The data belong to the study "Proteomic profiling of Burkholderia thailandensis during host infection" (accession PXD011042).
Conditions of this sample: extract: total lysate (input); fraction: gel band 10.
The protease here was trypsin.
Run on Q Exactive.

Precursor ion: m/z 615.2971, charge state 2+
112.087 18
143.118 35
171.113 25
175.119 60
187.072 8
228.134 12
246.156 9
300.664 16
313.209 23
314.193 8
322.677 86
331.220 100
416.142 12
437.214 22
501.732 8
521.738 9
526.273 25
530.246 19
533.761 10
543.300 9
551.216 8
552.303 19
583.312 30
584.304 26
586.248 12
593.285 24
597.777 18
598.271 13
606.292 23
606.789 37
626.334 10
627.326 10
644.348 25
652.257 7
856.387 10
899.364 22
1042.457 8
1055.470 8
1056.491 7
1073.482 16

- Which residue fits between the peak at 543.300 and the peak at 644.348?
  Measured gap 101.048 versus residue mass 101.048: a match to threonine (T).

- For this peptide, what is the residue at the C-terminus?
  Arginine [R].

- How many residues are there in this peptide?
  A total of 11 residues.

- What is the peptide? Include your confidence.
  GLGENDTPDRR [0.99]

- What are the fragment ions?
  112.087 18 immonium R-NH3
143.118 35 a2
171.113 25 b2
175.119 60 y1
187.072 8 int. GE
228.134 12 b3
246.156 9 ?
300.664 16 ?
313.209 23 y2-H2O
314.193 8 y2-NH3
322.677 86 y5++
331.220 100 y2
416.142 12 int. GEND
437.214 22 y7++
501.732 8 y8++
521.738 9 ?
526.273 25 y4-NH3
530.246 19 y9++
533.761 10 ?
543.300 9 y4
551.216 8 ?
552.303 19 ?
583.312 30 ?
584.304 26 ?
586.248 12 b6
593.285 24 ?
597.777 18 ?
598.271 13 ?
606.292 23 parent-H2O++
606.789 37 parent-NH3++
626.334 10 y5-H2O
627.326 10 y5-NH3
644.348 25 y5
652.257 7 ?
856.387 10 y7-NH3
899.364 22 ?
1042.457 8 y9-NH3
1055.470 8 b10
1056.491 7 ?
1073.482 16 ?

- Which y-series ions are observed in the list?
  y1, y2, y4, y5, y7, y8 and y9.

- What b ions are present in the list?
  b2, b3, b6 and b10.